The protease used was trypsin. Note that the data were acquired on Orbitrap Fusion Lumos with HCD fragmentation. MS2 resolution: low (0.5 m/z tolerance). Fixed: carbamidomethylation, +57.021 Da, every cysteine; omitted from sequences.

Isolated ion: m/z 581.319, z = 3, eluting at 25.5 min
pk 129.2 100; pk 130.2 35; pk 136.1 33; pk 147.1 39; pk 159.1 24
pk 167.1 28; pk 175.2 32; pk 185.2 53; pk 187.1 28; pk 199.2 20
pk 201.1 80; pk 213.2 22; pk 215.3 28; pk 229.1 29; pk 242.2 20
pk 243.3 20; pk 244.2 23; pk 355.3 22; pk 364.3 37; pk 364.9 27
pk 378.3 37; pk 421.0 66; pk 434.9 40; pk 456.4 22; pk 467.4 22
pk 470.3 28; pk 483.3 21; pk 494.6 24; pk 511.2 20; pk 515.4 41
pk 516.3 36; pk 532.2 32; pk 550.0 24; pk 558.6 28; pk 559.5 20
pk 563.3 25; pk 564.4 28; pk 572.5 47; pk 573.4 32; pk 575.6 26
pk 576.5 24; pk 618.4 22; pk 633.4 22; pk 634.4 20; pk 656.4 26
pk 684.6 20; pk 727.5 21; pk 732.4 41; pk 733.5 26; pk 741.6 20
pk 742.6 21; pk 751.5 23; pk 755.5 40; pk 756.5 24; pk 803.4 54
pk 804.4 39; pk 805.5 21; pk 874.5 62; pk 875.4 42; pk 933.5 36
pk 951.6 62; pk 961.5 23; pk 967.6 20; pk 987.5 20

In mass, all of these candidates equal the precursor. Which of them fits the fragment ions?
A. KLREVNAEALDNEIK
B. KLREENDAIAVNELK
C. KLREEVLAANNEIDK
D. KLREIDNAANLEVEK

C; KLREEVLAANNEIDK. Count of matched b and y ions: 9 for A, 6 for B, 16 for C and 12 for D.

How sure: confident
Fragment annotation: 147.1: y(1) | 618.4: y(5) | 732.4: y(6) | 803.4: y(7) | 874.5: y(8) | 987.5: y(9) | 242.2: b(2) | 656.4: b(5) | 755.5: b(6) | 378.3: b(6)²⁺ | 434.9: b(7)²⁺ | 470.3: b(8)²⁺ | 684.6: b(12)²⁺ | 129.2: y(1)-H2O | 244.2: y(2)-H2O | 727.5: a(6) | 494.6: y(9)²⁺ or b(13)³⁺ | 575.6: prec-H2O³⁺ | 756.5: b(6) M+1 | 875.4: y(8) M+1